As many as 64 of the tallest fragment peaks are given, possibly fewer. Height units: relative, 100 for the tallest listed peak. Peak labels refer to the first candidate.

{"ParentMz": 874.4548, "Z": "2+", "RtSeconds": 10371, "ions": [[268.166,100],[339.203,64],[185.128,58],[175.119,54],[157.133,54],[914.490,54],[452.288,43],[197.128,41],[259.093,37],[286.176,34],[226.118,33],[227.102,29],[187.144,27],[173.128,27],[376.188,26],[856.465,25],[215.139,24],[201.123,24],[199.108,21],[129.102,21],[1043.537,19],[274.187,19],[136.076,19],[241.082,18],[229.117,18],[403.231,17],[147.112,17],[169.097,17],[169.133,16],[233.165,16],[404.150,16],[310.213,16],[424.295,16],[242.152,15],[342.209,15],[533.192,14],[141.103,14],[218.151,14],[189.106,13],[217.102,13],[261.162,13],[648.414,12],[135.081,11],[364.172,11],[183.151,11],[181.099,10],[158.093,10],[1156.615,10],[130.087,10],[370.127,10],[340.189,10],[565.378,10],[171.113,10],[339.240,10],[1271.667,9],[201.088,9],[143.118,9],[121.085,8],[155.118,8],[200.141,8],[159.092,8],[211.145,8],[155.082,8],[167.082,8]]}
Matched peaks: 175.119 = y1+, 914.490 = y8+, 1043.537 = y9+, 274.187 = y2+, 403.231 = y3+, 189.106 = a2+, 217.102 = b2+, 364.172 = b3+, 158.093 = y1-NH3+, 1156.615 = y10+, 1271.667 = y11+
Candidates:
1. CIFLDLEPTVVDEVR, secure, 99%
Mods: none
Elemental formula: C78H126N18O25S
Theoretical neutral mass: 1746.8862 Da
Error: +5.0 ppm
Intensity explained: 17%
Order taken from the database: C1-I2, P8-D12

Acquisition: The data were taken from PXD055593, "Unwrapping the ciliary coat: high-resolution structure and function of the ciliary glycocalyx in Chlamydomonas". Sample from Chlamydomonas reinhardtii. Sample details: strain: M32; genotype: wild type; material: isolated cilia. Proteins were digested with trypsin. Instrument used: Q Exactive HF. Fragmentation used: HCD.